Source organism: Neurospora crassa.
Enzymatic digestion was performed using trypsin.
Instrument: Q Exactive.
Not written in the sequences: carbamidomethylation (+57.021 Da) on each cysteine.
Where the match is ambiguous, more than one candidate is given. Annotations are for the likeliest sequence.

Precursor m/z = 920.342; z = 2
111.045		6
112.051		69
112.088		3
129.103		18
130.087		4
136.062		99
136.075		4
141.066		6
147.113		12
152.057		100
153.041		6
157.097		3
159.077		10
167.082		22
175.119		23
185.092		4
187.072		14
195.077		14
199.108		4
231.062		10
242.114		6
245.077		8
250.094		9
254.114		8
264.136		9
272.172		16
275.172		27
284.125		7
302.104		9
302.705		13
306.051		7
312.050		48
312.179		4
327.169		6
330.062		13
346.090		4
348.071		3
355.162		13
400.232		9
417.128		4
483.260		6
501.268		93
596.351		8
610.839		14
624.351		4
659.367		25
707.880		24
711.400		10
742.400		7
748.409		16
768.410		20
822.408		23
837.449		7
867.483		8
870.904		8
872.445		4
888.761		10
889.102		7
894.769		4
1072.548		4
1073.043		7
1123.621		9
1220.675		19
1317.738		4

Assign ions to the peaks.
{"501.27": "y5", "275.17": "y3", "129.10": "y1-18", "187.07": "b2", "355.16": "int(PEGA)", "147.11": "y1", "711.40": "y7", "159.08": "a2", "837.45": "y9-98", "284.13": "int(PEG)", "483.26": "y5-18", "417.13": "b4", "130.09": "y1-17", "346.09": "int(DDD)"}

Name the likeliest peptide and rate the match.
ADDDEEDDGS(ph)PIPEGAK
Chance of being right: 99%

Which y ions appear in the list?
y1, y3, y5 and y7.